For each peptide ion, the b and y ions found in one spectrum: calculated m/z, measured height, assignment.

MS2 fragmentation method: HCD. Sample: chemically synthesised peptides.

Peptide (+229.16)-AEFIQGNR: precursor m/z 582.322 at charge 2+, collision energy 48
(175.119 44.0) = y1;
(289.162 4.0) = y2;
(301.207 29.0) = b1;
(346.183 10.0) = y3;
(430.250 100.0) = b2;
(474.242 7.0) = y4;
(577.318 71.0) = b3;
(587.326 5.0) = y5;
(690.402 13.0) = b4;
(734.394 9.0) = y6;
(818.461 3.0) = b5;
(863.437 3.0) = y7

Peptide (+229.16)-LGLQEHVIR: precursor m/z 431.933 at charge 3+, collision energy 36
(175.119 39.0) = y1;
(262.669 27.0) = y4++;
(288.203 31.0) = y2;
(343.254 20.0) = b1;
(387.271 62.0) = y3;
(400.276 100.0) = b2;
(454.264 7.0) = b6++;
(476.272 2.0) = y8++;
(513.360 63.0) = b3;
(524.330 47.0) = y4;
(641.418 29.0) = b4;
(653.373 22.0) = y5;
(770.461 19.0) = b5;
(781.432 7.0) = y6;
(951.537 6.0) = y8

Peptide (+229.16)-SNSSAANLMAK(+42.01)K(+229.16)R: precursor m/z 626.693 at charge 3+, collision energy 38
(175.119 100.0) = y1;
(266.692 6.0) = y2++;
(317.202 34.0) = b1;
(351.745 6.0) = y3++;
(387.263 16.0) = y4++;
(431.245 19.0) = b2;
(452.784 14.0) = y5++;
(509.326 12.0) = y6++;
(518.277 20.0) = b3;
(532.377 7.0) = y2;
(566.347 14.0) = y7++;
(601.866 14.0) = y8++;
(605.309 37.0) = b4;
(637.384 15.0) = y9++;
(676.346 64.0) = b5;
(680.900 20.0) = y10++;
(702.482 12.0) = y3;
(724.416 26.0) = y11++;
(747.383 51.0) = b6;
(773.519 24.0) = y4;
(781.438 26.0) = y12++;
(852.479 60.0) = b12++;
(904.560 22.0) = y5;
(974.510 23.0) = b8;
(1017.644 11.0) = y6;
(1105.551 8.0) = b9;
(1131.687 10.0) = y7;
(1176.588 6.0) = b10;
(1202.724 8.0) = y8;
(1273.761 5.0) = y9;
(1360.793 3.0) = y10

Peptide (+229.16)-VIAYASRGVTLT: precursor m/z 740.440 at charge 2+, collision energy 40
(120.066 3.0) = y1;
(233.150 6.0) = y2;
(329.239 100.0) = b1;
(442.323 41.0) = b2;
(484.264 2.0) = y9++;
(495.800 12.0) = b7++;
(513.360 44.0) = b3;
(524.311 6.0) = b8++;
(573.845 4.0) = b9++;
(624.369 13.0) = b10++;
(646.388 4.0) = y6;
(676.423 32.0) = b4;
(680.911 7.0) = b11++;
(733.420 4.0) = y7;
(747.460 27.0) = b5;
(804.457 7.0) = y8;
(834.492 11.0) = b6;
(967.521 8.0) = y9;
(990.593 1.0) = b7;
(1038.558 19.0) = y10;
(1151.642 25.0) = y11

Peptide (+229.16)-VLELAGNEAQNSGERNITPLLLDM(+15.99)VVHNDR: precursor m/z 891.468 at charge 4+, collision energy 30
(175.119 16.0) = y1;
(271.128 7.0) = y4++;
(290.146 3.0) = y2;
(320.662 5.0) = y5++;
(329.239 6.0) = b1;
(370.196 3.0) = y6++;
(404.189 15.0) = y3;
(442.323 3.0) = b2;
(443.714 12.0) = y7++;
(501.227 10.0) = y8++;
(541.248 36.0) = y4;
(557.769 14.0) = y9++;
(571.365 10.0) = b3;
(614.311 8.0) = y10++;
(640.316 32.0) = y5;
(684.449 12.0) = b4;
(703.369 10.0) = y18+++;
(719.380 16.0) = y12++;
(739.385 17.0) = y6;
(755.486 15.0) = b5;
(769.903 3.0) = y13++;
(812.508 9.0) = b6;
(836.759 3.0) = y22+++;
(883.467 2.0) = y15++;
(886.420 12.0) = y7;
(899.468 4.0) = b15++;
(926.551 7.0) = b7;
(936.795 3.0) = y25+++;
(956.490 15.0) = b16++;
(960.474 3.0) = y26+++;
(961.517 1.0) = y16++;
(998.168 2.0) = y27+++;
(1001.447 33.0) = y8;
(1013.032 31.0) = b17++;
(1053.894 4.0) = b27+++;
(1054.549 29.0) = y18++;
(1063.556 100.0) = b18++;
(1078.877 3.0) = y29+++;
(1098.066 3.0) = y19++;
(1114.531 20.0) = y9;
(1126.631 6.0) = b9;
(1130.250 16.0) = b29+++;
(1155.087 8.0) = y20++;
(1168.624 56.0) = b20++;
(1219.116 4.0) = y21++;
(1225.166 40.0) = b21++;
(1227.615 8.0) = y10;
(1254.635 7.0) = y22++;
(1281.708 11.0) = b22++;
(1319.156 2.0) = y23++;
(1339.222 14.0) = b23++;
(1404.688 2.0) = y25++;
(1412.739 3.0) = b24++;
(1437.752 10.0) = y12;
(1462.273 2.0) = b25++;
(1511.808 2.0) = b26++;
(1512.786 2.0) = b13

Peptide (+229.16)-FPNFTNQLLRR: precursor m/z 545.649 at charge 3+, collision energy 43
(175.119 65.0) = y1;
(222.656 1.0) = y3++;
(279.198 3.0) = y4++;
(331.220 3.0) = y2;
(343.227 2.0) = y5++;
(377.239 100.0) = b1;
(400.248 4.0) = y6++;
(444.304 4.0) = y3;
(450.772 3.0) = y7++;
(474.291 4.0) = b2;
(524.307 3.0) = y8++;
(557.388 3.0) = y4;
(581.328 5.0) = y9++;
(588.334 73.0) = b3;
(629.854 37.0) = y10++;
(685.447 2.0) = y5;
(730.914 3.0) = b10++;
(735.403 12.0) = b4;
(799.490 2.0) = y6;
(836.450 3.0) = b5;
(900.537 2.0) = y7;
(950.493 3.0) = b6;
(1078.552 1.0) = b7

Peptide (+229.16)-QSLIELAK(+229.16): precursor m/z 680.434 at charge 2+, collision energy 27
(358.229 48.3) = b1;
(376.276 46.4) = y1;
(445.261 16.4) = b2;
(447.313 27.5) = y2;
(558.345 34.8) = b3;
(560.397 32.4) = y3;
(671.429 100.0) = b4;
(689.440 37.7) = y4;
(800.472 31.9) = b5;
(802.524 32.9) = y5;
(913.556 27.5) = b6;
(984.593 18.8) = b7;
(1002.640 40.1) = y7

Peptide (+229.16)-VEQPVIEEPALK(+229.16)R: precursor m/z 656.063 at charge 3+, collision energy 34
(175.119 14.0) = y1;
(329.239 17.0) = b1;
(407.279 100.0) = y5++;
(458.281 22.0) = b2;
(471.800 51.0) = y6++;
(536.322 4.0) = y7++;
(586.340 53.0) = b3;
(592.864 5.0) = y8++;
(642.398 2.0) = y9++;
(683.393 2.0) = b4;
(690.924 50.0) = y10++;
(754.954 12.0) = y11++;
(782.461 29.0) = b5;
(813.551 22.0) = y5;
(819.475 25.0) = y12++;
(895.545 13.0) = b6;
(896.535 20.0) = b12++;
(942.593 8.0) = y6;
(1024.588 23.0) = b7;
(1071.636 12.0) = y7;
(1153.630 24.0) = b8;
(1184.720 9.0) = y8;
(1380.841 15.0) = y10

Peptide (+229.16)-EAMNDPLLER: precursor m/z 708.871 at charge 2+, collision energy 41
(175.119 37.0) = y1;
(304.162 5.0) = y2;
(359.213 24.0) = b1;
(417.246 3.0) = y3;
(430.250 21.0) = b2;
(530.330 2.0) = y4;
(561.290 14.0) = b3;
(627.382 100.0) = y5;
(675.333 14.0) = b4;
(790.360 50.0) = b5;
(887.413 3.0) = b6;
(1000.497 3.0) = b7;
(1058.530 3.0) = y9